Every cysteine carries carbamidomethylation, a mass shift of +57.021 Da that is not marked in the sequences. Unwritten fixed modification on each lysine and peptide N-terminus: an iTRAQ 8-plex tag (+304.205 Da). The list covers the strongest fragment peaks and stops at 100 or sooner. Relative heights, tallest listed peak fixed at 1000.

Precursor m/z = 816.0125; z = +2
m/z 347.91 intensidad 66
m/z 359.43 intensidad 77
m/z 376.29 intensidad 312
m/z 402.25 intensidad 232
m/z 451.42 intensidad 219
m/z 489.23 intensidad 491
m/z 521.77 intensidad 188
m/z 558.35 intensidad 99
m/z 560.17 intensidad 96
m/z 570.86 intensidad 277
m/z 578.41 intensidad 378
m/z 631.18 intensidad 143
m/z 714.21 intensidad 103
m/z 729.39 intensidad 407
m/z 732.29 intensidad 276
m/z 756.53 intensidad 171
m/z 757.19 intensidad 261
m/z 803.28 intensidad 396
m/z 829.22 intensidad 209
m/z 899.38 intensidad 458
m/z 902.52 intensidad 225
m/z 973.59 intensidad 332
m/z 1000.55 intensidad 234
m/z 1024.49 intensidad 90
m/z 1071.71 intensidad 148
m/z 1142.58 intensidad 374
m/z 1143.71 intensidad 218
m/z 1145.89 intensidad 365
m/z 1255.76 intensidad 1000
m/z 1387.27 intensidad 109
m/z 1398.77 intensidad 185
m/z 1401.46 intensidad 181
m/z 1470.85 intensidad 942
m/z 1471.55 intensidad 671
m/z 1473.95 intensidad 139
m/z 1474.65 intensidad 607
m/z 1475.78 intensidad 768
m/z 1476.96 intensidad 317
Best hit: AIAATAVASLVLAR (prob. 0.99)
Calculated monoisotopic mass: 1630.0084 Da
Explained intensity: 46%
Bond coverage: 9 of 13
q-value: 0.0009
Observed mass: 1630.010 Da
Order not shown by the fragments: S9-V11, L12-R14
Peak identities: {"a1": 347.91, "y3": 359.43, "b1": 376.29, "b2": 489.23, "b3": 560.17, "b4": 631.18, "b5-H2O": 714.21, "y7": 729.39, "b5": 732.29, "b6": 803.28, "y9": 899.38, "b7": 902.52, "b8": 973.59, "y10": 1000.55, "y11": 1071.71, "y12": 1142.58, "y12 isotope": 1143.71, "y13": 1255.76}

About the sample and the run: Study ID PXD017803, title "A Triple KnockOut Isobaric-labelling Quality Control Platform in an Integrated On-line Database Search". The sample material stems from Saccharomyces cerevisiae. Digestion of the proteins employed trypsin. Tandem mass spectra were obtained by CID. Fragment masses are of low resolution, good to about 0.5 m/z.